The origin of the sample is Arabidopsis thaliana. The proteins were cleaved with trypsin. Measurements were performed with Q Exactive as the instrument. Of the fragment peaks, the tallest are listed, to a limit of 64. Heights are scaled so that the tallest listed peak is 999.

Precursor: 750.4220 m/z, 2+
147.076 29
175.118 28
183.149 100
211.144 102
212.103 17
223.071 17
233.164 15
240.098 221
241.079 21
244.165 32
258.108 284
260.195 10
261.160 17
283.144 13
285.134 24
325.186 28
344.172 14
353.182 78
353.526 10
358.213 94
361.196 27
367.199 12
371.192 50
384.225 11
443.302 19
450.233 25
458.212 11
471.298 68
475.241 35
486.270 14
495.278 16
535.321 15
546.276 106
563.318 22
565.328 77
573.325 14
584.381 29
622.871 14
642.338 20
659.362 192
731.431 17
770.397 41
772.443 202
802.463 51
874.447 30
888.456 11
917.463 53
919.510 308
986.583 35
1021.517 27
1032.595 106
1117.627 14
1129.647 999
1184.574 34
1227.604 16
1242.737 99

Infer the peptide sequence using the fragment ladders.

The precursor's neutral mass is 1498.829 Da, given m/z 750.4220 and charge 2+.

y ladder (C-terminus first), start = water + proton (19.018):
y1 175.118: +156.100 = R
y2 361.196: +186.078 = W
y3 475.241: +114.045 = N
y4 546.276: +71.035 = A
y5 659.362: +113.086 = L/I
y6 772.443: +113.081 = L/I
y7 919.510: +147.067 = F
y8 1032.595: +113.085 = L/I
y9 1129.647: +97.052 = P
y10 1242.737: +113.090 = L/I
From the end of the y ladder to the whole peptide (MH+): 257.10 = maybe A + W, or E + Q; order not shown

Here is the b series, read from the N-terminus and starting from a proton (1.007):
b2 258.108: +257.101 = maybe A + W, or E + Q; order not shown
b3 371.192: +113.084 = L/I

What the steps support is [gap 257.101]LPLFLLANWR; they leave the rest open. L stands for leucine or isoleucine, which have the same mass.

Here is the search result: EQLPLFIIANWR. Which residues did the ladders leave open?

EQ accounts for the 257.101 gap (calc. 257.101).
Whole peptide: calculated 1498.830 Da, measured 1498.829.

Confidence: confident
Peak assignments: y1 175.118, int(LP-CO) 183.149, int(LP) 211.144, int(LF-CO) 233.164, b2-H2O 240.098, b2-NH3 241.079, b2 258.108, int(LF) 261.160, y2-NH3 344.172, b3-H2O 353.182, int(PLF) 358.213, y2 361.196, b3 371.192, b4-H2O 450.233, y3-NH3 458.212, int(LPLF) 471.298, y3 475.241, y4 546.276, b5-H2O 563.318, y9++ 565.328, int(PLFII) 584.381, y5-NH3 642.338, y5 659.362, y6 772.443, y7 919.510, y8 1032.595, y9 1129.647, y10 1242.737